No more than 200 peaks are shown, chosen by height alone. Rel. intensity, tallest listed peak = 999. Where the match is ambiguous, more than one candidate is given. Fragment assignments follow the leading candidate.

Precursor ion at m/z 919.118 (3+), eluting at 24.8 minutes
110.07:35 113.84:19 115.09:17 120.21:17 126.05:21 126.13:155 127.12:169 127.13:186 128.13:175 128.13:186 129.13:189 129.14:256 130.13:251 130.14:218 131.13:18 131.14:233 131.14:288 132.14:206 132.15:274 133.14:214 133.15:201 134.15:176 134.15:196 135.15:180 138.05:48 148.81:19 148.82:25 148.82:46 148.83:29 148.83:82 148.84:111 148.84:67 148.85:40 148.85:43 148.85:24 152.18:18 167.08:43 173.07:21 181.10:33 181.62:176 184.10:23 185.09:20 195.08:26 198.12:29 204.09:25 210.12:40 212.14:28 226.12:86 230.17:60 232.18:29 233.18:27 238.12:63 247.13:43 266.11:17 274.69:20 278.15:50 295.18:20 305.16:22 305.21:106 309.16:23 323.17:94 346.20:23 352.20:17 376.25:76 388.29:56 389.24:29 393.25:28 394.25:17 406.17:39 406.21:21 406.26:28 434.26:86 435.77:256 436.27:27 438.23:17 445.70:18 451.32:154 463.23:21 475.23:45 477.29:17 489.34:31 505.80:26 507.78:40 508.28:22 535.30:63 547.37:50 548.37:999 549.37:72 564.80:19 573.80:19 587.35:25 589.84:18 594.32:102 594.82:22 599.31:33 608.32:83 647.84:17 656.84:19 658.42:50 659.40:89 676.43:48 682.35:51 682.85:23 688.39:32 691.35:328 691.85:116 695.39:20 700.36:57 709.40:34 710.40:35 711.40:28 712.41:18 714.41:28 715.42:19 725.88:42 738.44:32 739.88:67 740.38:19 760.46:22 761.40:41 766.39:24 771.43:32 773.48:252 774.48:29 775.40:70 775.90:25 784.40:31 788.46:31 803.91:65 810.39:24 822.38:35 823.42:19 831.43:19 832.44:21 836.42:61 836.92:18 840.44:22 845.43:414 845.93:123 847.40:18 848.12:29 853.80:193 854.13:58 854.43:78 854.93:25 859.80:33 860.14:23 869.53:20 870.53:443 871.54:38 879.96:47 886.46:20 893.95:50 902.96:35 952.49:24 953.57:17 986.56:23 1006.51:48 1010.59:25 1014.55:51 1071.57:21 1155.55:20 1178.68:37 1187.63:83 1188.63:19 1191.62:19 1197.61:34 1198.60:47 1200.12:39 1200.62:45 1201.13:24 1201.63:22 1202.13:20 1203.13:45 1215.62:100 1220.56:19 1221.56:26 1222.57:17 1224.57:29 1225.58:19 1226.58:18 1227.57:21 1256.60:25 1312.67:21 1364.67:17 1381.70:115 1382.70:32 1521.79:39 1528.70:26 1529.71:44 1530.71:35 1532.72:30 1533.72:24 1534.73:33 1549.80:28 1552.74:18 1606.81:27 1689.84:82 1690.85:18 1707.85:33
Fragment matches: 451.32 y1 +K[TMTpro], 548.37 y2 +P, 274.69 y2 2+, 676.43 y3 +Q, 773.48 y4 +P, 870.53 y5 +P, 435.77 y5 2+, 434.26 b1 +[TMTpro]-E, 535.30 b2 +T, 788.46 b4 +PR, 1014.55 b6 +PE, 507.78 b6 2+, 1071.57 b7 +G, 564.80 b8 2+ +G, 1215.62 b9 +S, 608.32 b9 2+, 1312.67 b10 +P, 656.84 b10 2+, 658.42 y3-H2O, 659.40 y3-NH3, 953.57 y6-H3PO4, 477.29 y6-H3PO4 2+, 1010.59 y7-H3PO4, 505.80 y7-H3PO4 2+, 1178.68 y9-H3PO4, 589.84 y9-H3PO4 2+, 771.43 b4-NH3, 1197.61 b9-H2O, 1198.60 b9-NH3, 599.31 b9-H2O 2+, 647.84 b10-H2O 2+, 1381.70 b11-H3PO4, 691.35 b11-H3PO4 2+, 739.88 b12-H3PO4 2+, 1549.80 b13-H3PO4, 775.40 b13-H3PO4 2+, 1606.81 b14-H3PO4, 803.91 b14-H3PO4 2+, 406.26 a1, 760.46 a4, 986.56 a6, 1187.63 a9, 886.46 p-H3PO4 3+, 167.08 internal SP-H2O, 185.09 internal SP, 198.12 internal PQ-CO, 226.12 internal PQ, 323.17 internal PPQ, 305.21 intact tag, 126.13 reporter ion, 127.12 reporter ion, 127.13 reporter ion, 128.13 reporter ion, 128.13 reporter ion, 129.13 reporter ion, 129.14 reporter ion, 130.13 reporter ion, 130.14 reporter ion, 131.13 reporter ion, 131.14 reporter ion, 131.14 reporter ion, 132.14 reporter ion, 132.15 reporter ion, 133.14 reporter ion, 133.15 reporter ion, 134.15 reporter ion, 134.15 reporter ion, 135.15 reporter ion, 436.27 y5 2+ 13C, 508.28 b6 2+ 13C, 549.37 y2 13C, 691.85 b11-H3PO4 2+ 13C, 740.38 b12-H3PO4 2+ 13C, 774.48 y4 13C, 775.90 b13-H3PO4 2+ 13C, 871.54 y5 13C, 1188.63 a9 13C, 1382.70 b11-H3PO4 13C
Best candidate: [TMTpro]-ETPRPEGGSPS[Phospho]PAGT[Phospho]PPQPK[TMTpro]
Match probability: 98%
Mods: a TMTpro tag on the N-terminus, phosphorylation on S11, phosphorylation on T15 and a TMTpro tag on K20; Theoretical neutral mass: 2754.3276 Da; Explained intensity: 64%; Cleavages seen: 13 of 19; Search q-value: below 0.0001; Protein: Junctophilin-2 (JPH2, Q9BR39); Measured neutral mass: 2754.332 Da; Residues whose order the peaks leave open: P3-R4, P5-E6, S11-T15

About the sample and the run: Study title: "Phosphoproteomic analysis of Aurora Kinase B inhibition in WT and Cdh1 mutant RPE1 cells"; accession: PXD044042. The sample is from Homo sapiens. The proteins underwent trypsin digestion. Measured on Orbitrap Eclipse (HCD).